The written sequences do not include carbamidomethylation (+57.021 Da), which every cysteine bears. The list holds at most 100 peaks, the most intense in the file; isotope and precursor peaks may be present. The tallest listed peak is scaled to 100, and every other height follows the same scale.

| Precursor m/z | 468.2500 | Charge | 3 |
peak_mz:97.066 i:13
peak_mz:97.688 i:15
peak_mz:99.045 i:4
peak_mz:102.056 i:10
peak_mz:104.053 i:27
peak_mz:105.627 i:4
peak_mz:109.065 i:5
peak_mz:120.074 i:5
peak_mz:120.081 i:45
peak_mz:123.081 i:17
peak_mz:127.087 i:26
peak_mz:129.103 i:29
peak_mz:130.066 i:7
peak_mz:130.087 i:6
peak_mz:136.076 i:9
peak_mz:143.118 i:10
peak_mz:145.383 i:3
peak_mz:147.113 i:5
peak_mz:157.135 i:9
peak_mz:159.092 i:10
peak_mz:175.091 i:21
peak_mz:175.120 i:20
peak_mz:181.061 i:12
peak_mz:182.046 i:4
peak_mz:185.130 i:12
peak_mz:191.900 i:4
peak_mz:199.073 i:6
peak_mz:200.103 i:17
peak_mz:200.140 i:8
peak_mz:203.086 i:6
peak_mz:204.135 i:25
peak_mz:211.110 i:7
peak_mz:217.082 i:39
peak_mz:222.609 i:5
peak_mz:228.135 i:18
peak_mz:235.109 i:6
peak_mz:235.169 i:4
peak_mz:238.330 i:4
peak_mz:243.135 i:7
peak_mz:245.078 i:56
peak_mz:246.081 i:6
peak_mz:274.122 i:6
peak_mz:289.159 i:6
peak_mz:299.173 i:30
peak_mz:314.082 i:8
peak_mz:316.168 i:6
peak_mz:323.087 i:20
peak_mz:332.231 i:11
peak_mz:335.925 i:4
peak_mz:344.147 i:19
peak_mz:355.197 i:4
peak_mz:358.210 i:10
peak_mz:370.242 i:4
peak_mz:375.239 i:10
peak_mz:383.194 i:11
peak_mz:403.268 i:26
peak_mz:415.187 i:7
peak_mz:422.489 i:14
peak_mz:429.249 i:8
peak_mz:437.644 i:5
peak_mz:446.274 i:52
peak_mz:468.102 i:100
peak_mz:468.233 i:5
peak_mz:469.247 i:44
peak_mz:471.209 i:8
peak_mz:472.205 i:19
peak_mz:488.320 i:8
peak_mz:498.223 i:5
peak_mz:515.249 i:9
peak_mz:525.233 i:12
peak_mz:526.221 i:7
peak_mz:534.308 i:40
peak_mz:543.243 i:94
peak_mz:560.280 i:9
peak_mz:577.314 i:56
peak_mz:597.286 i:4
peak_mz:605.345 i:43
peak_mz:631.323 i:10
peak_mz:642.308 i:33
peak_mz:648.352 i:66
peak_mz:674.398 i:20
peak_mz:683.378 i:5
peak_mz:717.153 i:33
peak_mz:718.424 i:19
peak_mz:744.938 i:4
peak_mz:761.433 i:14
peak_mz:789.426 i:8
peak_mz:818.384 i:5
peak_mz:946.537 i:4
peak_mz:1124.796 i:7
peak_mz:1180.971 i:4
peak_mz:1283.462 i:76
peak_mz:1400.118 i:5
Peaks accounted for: imm E at 102.056; imm M at 104.053; y1-H2O at 129.103; y1-NH3 at 130.087; y1 at 147.113; internal IA-CO at 157.135; internal AM-CO at 175.091; internal IA at 185.130; internal QA at 200.103; internal VQ-CO at 200.140; internal AM at 203.086; y2 at 204.135; a2 at 217.082; internal VQ at 228.135; b2 at 245.078; b2 isotope at 246.081; internal AMA at 274.122; y5++ at 289.159; internal VQA at 299.173; y6-NH3++ at 316.168; b3 at 344.147; y3-NH3 at 358.210; y3 at 375.239; y4-NH3 at 429.249; y4 at 446.274; b4 at 472.205; a5 at 515.249; b5-H2O at 525.233; b5-NH3 at 526.221; b5 at 543.243; y5 at 577.314; y6-NH3 at 631.323; b6 at 642.308; y6 at 648.352; y7 at 761.433
Sequence: DEVQAVIAMAK[Carbamyl]GK - 90%
Formula: C59H103N17O20S | Share of listed intensity explained: 48% | Bonds covered: 11 of 12 | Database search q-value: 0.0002 | Protein match: Putative 4-hydroxy-4-methyl-2-oxoglutarate aldolase (HWQ14_06315, A0A7H8UD24) | Position in protein: 181-193 | Taxon: Enterobacter cloacae | Precursor neutral mass: 1401.728 Da

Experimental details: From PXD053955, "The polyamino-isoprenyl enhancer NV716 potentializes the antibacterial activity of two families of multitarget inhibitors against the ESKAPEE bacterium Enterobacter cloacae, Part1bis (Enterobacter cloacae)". Sample source (organism): Enterobacter cloacae. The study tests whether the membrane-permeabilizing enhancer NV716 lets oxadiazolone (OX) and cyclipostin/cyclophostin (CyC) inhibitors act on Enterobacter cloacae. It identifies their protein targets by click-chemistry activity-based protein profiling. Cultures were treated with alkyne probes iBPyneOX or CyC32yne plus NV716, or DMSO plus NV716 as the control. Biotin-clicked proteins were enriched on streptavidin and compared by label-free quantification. Sample details: strain: ATCC 23355; material: cell lysate; extract: streptavidin enrichment of click-labelled proteins. Digestion enzyme: trypsin. Instrument = Q Exactive Plus. The peak lists were processed by MaxQuant, which moves fragments of known charge to their 1+ m/z.